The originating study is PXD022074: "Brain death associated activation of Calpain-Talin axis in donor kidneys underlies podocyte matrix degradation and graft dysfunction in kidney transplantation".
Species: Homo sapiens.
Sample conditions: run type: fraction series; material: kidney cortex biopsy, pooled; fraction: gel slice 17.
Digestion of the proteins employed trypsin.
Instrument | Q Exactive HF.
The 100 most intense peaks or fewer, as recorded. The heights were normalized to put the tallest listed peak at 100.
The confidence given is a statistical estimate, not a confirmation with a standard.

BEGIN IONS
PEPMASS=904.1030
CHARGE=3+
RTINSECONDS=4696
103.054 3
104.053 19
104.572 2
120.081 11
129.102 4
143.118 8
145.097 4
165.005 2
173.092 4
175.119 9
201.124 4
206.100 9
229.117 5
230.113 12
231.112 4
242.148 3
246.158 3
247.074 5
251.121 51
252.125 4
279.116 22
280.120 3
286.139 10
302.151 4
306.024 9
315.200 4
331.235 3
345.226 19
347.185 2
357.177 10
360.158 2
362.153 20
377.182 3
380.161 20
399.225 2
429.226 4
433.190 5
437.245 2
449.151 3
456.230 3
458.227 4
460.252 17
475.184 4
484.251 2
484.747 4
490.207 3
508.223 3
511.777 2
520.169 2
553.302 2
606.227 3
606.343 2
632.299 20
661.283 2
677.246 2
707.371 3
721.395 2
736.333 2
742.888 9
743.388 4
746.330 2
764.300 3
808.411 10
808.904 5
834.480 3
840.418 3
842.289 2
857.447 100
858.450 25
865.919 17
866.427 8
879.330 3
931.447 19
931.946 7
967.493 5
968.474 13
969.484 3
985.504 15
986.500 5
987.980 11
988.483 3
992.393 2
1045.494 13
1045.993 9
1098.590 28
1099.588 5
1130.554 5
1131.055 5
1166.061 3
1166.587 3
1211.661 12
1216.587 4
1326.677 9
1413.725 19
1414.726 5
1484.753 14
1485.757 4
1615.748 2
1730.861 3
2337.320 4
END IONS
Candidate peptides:
  MFTAGIDLMDMASDILQPKGDDVAR: 99%
Theoretical neutral mass: 2709.2812 Da; Precursor error: +2.2 ppm; Intensity explained: 87%; Source protein: Delta(3,5)-Delta(2,4)-dienoyl-CoA isomerase, mitochondrial (ECH1, Q13011)
Fragment annotation: 857.447 -> y8; 251.121 -> a2; 1098.590 -> y10; 858.450 -> y8 iso1; 279.116 -> b2; 362.153 -> b3-H2O; 380.161 -> b3; 632.299 -> y6; 104.053 -> imm M; 345.226 -> y3; 931.447 -> y17++; 1413.725 -> y13; 460.252 -> y4; 865.919 -> y16++; 985.504 -> y9; 1484.753 -> y14; 968.474 -> y9-NH3; 1045.494 -> y19++; 230.113 -> int. TAG; 1211.661 -> y11; 120.081 -> imm F; 987.980 -> y18++; 808.411 -> y15++; 286.139 -> int. GID; 357.177 -> int. AGID; 742.888 -> y14++; 1045.993 -> y19++ iso1; 1326.677 -> y12; 175.119 -> y1; 866.427 -> y16++ iso1; 931.946 -> y17++ iso1; 1099.588 -> y10 iso1; 1131.055 -> y21++ iso1; 433.190 -> b4-H2O; 986.500 -> y9 iso1; 229.117 -> int. ID; 1414.726 -> y13 iso1; 967.493 -> y9-H2O; 1130.554 -> y21++; 247.074 -> int. MD; 1485.757 -> y14 iso1; 201.124 -> int. ID-CO; 1216.587 -> y23++; 252.125 -> a2 iso1; 145.097 -> int. TA-CO; 743.388 -> y14++ iso1; 484.747 -> y9-NH3++; 173.092 -> int. TA; 475.184 -> int. DLMD; 429.226 -> y8++; 988.483 -> y18++ iso1; 246.158 -> y2; 969.484 -> y9-NH3 iso1; 1730.861 -> y16; 508.223 -> b5; 490.207 -> b5-H2O; 449.151 -> int. MDMA; 840.418 -> y8-NH3; 377.182 -> int. FTAG; 1166.061 -> y22++; 242.148 -> int. LQ; 707.371 -> y13++; 280.120 -> b2 iso1; 360.158 -> int. DLM; 736.333 -> b7; 399.225 -> int. GIDL; 484.251 -> y9-H2O++; 606.343 -> y11++